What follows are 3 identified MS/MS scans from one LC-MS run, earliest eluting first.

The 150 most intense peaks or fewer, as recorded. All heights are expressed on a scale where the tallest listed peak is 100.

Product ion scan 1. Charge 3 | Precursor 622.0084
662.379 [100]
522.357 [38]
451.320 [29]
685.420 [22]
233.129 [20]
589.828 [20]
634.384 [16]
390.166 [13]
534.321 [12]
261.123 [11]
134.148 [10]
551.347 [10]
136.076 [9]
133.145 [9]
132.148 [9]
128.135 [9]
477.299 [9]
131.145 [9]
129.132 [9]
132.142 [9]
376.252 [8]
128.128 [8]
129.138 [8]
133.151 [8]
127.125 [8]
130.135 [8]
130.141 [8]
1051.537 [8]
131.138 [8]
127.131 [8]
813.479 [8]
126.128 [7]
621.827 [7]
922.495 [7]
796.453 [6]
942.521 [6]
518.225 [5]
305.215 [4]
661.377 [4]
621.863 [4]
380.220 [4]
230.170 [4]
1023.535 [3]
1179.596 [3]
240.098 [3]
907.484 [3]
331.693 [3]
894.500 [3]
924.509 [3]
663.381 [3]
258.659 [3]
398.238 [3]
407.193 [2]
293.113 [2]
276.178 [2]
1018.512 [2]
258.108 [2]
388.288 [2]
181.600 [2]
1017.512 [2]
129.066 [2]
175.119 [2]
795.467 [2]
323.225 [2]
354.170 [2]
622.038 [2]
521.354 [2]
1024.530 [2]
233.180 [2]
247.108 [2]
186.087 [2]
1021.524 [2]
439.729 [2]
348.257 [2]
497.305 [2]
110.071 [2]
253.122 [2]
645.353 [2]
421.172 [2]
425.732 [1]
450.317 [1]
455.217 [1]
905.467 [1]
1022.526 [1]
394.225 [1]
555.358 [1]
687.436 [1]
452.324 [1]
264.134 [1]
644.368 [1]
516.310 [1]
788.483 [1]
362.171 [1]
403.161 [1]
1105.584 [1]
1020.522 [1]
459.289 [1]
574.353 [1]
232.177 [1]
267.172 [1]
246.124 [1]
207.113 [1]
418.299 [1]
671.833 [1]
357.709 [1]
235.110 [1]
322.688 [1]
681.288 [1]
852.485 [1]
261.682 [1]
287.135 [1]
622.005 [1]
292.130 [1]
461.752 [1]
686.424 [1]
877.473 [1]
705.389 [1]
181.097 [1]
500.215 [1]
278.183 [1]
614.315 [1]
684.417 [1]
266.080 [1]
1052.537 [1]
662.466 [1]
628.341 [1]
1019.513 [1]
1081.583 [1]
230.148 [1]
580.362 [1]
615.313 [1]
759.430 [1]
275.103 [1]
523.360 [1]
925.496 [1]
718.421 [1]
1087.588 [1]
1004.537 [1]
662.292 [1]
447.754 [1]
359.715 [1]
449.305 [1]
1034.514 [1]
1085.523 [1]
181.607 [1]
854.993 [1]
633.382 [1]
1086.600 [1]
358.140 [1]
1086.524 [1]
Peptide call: [TMTpro]-ATGQPYEQYAK[TMTpro]
Posterior probability: 99%
Other candidates: none
Calculated monoisotopic mass: 1863.0024 Da
Error: +0.5 ppm
Explained intensity: 78%
Annotated peaks:
- 451.320: y1
- 522.357: y2
- 261.682: y2 2+
- 685.420: y3
- 813.479: y4
- 942.521: y5
- 1105.584: y6
- 376.252: b1
- 477.299: b2
- 534.321: b3
- 662.379: b4
- 759.430: b5
- 922.495: b6
- 1051.537: b7
- 1179.596: b8
- 795.467: y4-H2O
- 796.453: y4-NH3
- 924.509: y5-H2O
- 925.496: y5-NH3
- 459.289: b2-H2O
- 516.310: b3-H2O
- 644.368: b4-H2O
- 645.353: b4-NH3
- 905.467: b6-NH3
- 1034.514: b7-NH3
- 348.257: a1
- 449.305: a2
- 634.384: a4
- 894.500: a6
- 622.005: precursor 3+
- 186.087: internal GQ
- 233.129: internal PY-CO
- 240.098: internal EQ-H2O
- 258.108: internal EQ
- 261.123: internal PY
- 264.134: internal QY-CO
- 275.103: internal YE-H2O
- 287.135: internal TGQ
- 292.130: internal QY
- 293.113: internal YE
- 390.166: internal PYE
- 403.161: internal YEQ-H2O
- 421.172: internal YEQ
- 518.225: internal QPYE
- 681.288: internal PYEQY
- 136.076: imm Y
- 305.215: cleaved tag
- 126.128: tag reporter
- 127.125: tag reporter
- 127.131: tag reporter
- 128.128: tag reporter
- 128.135: tag reporter
- 129.132: tag reporter
- 129.138: tag reporter
- 130.135: tag reporter
- 130.141: tag reporter
- 131.138: tag reporter
- 131.145: tag reporter
- 132.142: tag reporter
- 132.148: tag reporter
- 133.145: tag reporter
- 133.151: tag reporter
- 134.148: tag reporter
- 452.324: y1 13C
- 523.360: y2 13C
- 663.381: b4 13C
- 686.424: y3 13C
- 1052.537: b7 13C

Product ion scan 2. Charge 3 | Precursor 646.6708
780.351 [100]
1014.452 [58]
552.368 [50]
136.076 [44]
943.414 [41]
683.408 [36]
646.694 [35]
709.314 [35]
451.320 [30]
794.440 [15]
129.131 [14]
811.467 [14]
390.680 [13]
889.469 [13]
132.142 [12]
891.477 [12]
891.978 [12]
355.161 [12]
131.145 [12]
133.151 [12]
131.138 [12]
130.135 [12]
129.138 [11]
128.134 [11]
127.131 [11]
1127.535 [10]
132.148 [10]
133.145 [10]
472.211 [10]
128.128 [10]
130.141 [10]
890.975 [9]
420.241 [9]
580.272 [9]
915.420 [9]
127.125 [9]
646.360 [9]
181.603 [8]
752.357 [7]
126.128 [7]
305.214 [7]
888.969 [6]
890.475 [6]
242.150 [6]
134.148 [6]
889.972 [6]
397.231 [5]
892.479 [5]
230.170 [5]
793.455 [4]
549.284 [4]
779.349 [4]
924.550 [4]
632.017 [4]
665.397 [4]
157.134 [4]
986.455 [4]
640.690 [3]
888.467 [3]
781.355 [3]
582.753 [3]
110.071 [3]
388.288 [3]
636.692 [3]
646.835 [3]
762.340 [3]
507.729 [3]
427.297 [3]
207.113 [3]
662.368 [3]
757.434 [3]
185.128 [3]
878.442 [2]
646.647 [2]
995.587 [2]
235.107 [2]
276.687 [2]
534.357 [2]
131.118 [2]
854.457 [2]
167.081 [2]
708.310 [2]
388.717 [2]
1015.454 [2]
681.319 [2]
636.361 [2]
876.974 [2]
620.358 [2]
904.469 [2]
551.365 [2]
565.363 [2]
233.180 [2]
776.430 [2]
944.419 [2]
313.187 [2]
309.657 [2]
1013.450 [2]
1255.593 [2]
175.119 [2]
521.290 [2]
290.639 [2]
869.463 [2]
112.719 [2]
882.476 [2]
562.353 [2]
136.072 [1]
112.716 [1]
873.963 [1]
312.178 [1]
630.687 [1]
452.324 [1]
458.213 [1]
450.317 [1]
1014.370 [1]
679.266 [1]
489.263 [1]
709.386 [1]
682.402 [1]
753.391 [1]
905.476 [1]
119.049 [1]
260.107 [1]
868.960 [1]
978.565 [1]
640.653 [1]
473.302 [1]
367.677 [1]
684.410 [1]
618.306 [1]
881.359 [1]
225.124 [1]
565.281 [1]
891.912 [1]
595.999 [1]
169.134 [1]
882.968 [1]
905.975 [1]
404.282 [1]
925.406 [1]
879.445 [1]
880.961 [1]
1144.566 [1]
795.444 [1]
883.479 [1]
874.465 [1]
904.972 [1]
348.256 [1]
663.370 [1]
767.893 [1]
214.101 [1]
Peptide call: [TMTpro]-DC[Carbamidomethyl]EAYALQMTK[TMTpro]
Posterior probability: 99%
Other candidates: none
Calculated monoisotopic mass: 1936.9884 Da
Error: +1.1 ppm
Explained intensity: 70%
Annotated peaks:
- 451.320: y1
- 552.368: y2
- 276.687: y2 2+
- 683.408: y3
- 811.467: y4
- 924.550: y5
- 995.587: y6
- 420.241: b1
- 580.272: b2
- 709.314: b3
- 780.351: b4
- 943.414: b5
- 1014.452: b6
- 1127.535: b7
- 1255.593: b8
- 534.357: y2-H2O
- 665.397: y3-H2O
- 793.455: y4-H2O
- 794.440: y4-NH3
- 397.231: y4-H2O 2+
- 978.565: y6-NH3
- 762.340: b4-H2O
- 925.406: b5-H2O
- 681.319: a3
- 752.357: a4
- 915.420: a5
- 986.455: a6
- 157.134: internal AL-CO
- 185.128: internal AL
- 207.113: internal AY-CO
- 235.107: internal AY
- 242.150: internal LQ
- 260.107: internal QM
- 313.187: internal ALQ
- 136.076: imm Y
- 305.214: cleaved tag
- 126.128: tag reporter
- 127.125: tag reporter
- 127.131: tag reporter
- 128.128: tag reporter
- 128.134: tag reporter
- 129.131: tag reporter
- 129.138: tag reporter
- 130.135: tag reporter
- 130.141: tag reporter
- 131.138: tag reporter
- 131.145: tag reporter
- 132.142: tag reporter
- 132.148: tag reporter
- 133.145: tag reporter
- 133.151: tag reporter
- 134.148: tag reporter
- 452.324: y1 13C
- 684.410: y3 13C
- 781.355: b4 13C
- 795.444: y4-NH3 13C
- 944.419: b5 13C
- 1015.454: b6 13C

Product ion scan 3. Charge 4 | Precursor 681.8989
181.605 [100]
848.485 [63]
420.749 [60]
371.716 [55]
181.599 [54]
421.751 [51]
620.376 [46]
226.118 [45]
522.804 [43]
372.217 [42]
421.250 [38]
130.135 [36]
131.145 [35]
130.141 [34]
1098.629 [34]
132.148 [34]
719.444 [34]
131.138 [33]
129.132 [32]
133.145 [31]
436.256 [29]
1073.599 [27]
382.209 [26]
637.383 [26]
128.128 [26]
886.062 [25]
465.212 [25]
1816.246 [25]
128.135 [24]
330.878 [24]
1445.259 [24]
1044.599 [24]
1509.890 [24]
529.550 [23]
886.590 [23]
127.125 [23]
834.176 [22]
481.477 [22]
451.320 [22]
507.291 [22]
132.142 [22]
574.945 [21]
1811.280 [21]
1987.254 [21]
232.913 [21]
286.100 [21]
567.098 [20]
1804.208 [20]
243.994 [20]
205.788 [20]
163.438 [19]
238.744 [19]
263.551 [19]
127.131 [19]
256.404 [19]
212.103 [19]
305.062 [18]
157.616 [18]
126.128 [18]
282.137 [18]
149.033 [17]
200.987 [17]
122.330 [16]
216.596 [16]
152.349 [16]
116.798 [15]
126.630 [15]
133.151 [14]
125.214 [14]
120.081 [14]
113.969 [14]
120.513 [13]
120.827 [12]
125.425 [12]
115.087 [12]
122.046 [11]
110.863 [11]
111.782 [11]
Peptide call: [TMTpro]-MALVEPQIPGINIPPNVADK[TMTpro]
Posterior probability: 90%
Other candidates: none
Calculated monoisotopic mass: 2723.5541 Da
Error: +4.5 ppm
Explained intensity: 37%
Species: Mus musculus
Annotated peaks:
- 451.320: y1
- 637.383: y3
- 1044.599: y7
- 522.804: y7 2+
- 436.256: b1
- 507.291: b2
- 620.376: b3
- 719.444: b4
- 848.485: b5
- 1073.599: b7
- 382.209: internal PGIN
- 126.128: tag reporter
- 127.125: tag reporter
- 127.131: tag reporter
- 128.128: tag reporter
- 128.135: tag reporter
- 129.132: tag reporter
- 130.135: tag reporter
- 130.141: tag reporter
- 131.138: tag reporter
- 131.145: tag reporter
- 132.142: tag reporter
- 132.148: tag reporter
- 133.145: tag reporter
- 133.151: tag reporter

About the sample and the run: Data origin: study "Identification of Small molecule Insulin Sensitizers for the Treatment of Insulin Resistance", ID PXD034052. Biological source: Mus musculus. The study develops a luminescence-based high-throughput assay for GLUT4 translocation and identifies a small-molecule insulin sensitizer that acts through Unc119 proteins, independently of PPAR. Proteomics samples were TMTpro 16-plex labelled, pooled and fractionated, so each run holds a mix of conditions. Sample details: multiplex: pooled TMTpro-16plex channels of mixed experimental conditions. The sample was digested using trypsin. The peptide ions were fragmented by HCD; the mass spectrometer was Orbitrap Eclipse.